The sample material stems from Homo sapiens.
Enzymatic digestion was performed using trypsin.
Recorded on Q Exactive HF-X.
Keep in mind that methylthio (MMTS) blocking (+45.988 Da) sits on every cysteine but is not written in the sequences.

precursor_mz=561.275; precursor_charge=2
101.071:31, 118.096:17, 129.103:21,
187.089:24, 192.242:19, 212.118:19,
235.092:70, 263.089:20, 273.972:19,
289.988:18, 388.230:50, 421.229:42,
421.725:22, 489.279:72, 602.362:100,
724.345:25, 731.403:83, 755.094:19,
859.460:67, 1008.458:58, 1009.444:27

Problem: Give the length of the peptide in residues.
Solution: Peptide length = 10 residues.

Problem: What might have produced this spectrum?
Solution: ICQELTAAAR 0.99

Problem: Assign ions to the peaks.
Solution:
602.362 → y6
731.403 → y7
489.279 → y5
235.092 → a2
859.460 → y8
1008.458 → y9
388.230 → y4
421.229 → y8-H2O 2+
101.071 → Q immonium
421.725 → y8-NH3 2+
263.089 → b2

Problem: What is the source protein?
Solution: Threonine--tRNA ligase, mitochondrial (TARS2, Q9BW92), residues 184 to 193.